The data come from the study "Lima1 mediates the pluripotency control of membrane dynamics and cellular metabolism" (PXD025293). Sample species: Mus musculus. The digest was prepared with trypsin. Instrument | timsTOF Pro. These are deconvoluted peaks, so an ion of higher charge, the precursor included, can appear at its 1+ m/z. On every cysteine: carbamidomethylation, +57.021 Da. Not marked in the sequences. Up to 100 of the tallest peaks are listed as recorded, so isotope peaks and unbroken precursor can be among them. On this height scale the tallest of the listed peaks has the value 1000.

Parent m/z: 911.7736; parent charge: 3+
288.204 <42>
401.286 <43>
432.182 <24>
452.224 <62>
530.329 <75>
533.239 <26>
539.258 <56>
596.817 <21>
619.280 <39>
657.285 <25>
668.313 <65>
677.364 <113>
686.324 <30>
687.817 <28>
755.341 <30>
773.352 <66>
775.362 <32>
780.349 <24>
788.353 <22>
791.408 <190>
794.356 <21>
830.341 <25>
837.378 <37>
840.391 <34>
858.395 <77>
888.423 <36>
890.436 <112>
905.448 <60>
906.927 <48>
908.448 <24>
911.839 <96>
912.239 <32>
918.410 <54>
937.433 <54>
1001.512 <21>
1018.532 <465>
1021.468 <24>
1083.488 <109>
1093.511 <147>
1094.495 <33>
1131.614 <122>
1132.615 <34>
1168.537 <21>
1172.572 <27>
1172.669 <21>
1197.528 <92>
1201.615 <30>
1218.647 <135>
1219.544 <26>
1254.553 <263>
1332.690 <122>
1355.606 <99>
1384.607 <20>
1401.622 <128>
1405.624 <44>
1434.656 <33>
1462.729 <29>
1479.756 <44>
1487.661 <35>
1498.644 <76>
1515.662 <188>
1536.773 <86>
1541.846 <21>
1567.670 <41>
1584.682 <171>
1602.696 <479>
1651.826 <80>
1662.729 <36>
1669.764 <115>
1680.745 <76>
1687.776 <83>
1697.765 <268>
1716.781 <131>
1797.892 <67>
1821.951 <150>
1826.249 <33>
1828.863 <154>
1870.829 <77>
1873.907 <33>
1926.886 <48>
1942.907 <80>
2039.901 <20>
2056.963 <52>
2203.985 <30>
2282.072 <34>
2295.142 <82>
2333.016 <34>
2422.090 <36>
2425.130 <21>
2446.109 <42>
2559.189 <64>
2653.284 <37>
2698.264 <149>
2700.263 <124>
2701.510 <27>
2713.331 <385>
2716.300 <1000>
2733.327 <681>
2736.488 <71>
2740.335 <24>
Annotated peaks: y2 +IR at 288.204, y3 +L at 401.286, y4 +E at 530.329, y5 +M(ox) at 677.364, y6 +N at 791.408, y7 +N at 905.448, y8 +L at 1018.532, y9 +L at 1131.614, y10 +S at 1218.647, y11 +N at 1332.690, y12 +F at 1479.756, y13 +G at 1536.773, y15 +FN at 1797.892, y19 at 2282.072, b4 at 452.224, b5 +S at 539.258, b6 +F at 686.324, b7 +S at 773.352, b9 +YF at 1083.488, b10 +N at 1197.528, b11 +G at 1254.553, b12 +F at 1401.622, b13 +N at 1515.662, b14 +S at 1602.696, b15^2 +L at 858.395, b16 +L at 1828.863, b17 +N at 1942.907, b18 +N at 2056.963, b19 +M(ox) at 2203.985, b20 +E at 2333.016, b21 +L at 2446.109, b22 +I at 2559.189, y7-NH3 at 888.423, y8-NH3 at 1001.512, y10-NH3 at 1201.615, y12-NH3 at 1462.729, y15-H2O^2 at 890.436, b6-H2O at 668.313, b7-H2O at 755.341, b8-H2O at 918.410, b9-H2O^2 at 533.239, b13-NH3 at 1498.644, b14-H2O at 1584.682, b15-H2O at 1697.765, a13 at 1487.661, y9 13C at 1132.615
Potential peptides:
#1 SHQVSFSYFNGFNSLLNNM(ox)ELIR [99%]
Modifications: oxidation on M19
Cleavages seen: 19 of 22
Protein match: Electrogenic aspartate/glutamate antiporter SLC25A13, mitochondrial (Slc25a13, Q9QXX4)
Residues whose order the peaks leave open: S1-V4